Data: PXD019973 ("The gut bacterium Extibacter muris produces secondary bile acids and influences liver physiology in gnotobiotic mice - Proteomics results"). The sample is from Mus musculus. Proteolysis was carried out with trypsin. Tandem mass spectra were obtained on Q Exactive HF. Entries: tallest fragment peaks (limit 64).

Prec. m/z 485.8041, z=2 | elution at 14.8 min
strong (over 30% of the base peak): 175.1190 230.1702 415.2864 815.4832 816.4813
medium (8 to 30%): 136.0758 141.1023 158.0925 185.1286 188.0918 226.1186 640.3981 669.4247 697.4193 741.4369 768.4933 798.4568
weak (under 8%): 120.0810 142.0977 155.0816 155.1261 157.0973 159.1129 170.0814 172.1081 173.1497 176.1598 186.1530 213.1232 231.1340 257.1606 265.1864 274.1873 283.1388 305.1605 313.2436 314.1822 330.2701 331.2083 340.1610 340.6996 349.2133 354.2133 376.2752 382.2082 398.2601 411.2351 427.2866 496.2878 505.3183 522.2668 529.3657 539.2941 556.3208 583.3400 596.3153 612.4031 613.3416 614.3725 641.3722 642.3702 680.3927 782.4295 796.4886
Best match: (+229.16)-KGPQGVR
Reliability: low, 60%
Fragment assignments: y1 175.12, y2 274.19, y3 331.21, y5 556.32, y6 613.34, b2 415.29, b4 640.40, b5 697.42, b5(2+) 349.21, b6 796.49, y1-NH3 158.09, y2-NH3 257.16, y3-NH3 314.18, y5-NH3 539.29, y6-NH3 596.32, b2-NH3 398.26, b5-NH3 680.39, b5-NH3(2+) 340.70, a1 330.27, a4 612.40, a5 669.42, a6 768.49, internal GPQ 283.14, internal GPQG 340.16, internal PQGV 382.21, intact tag 230.17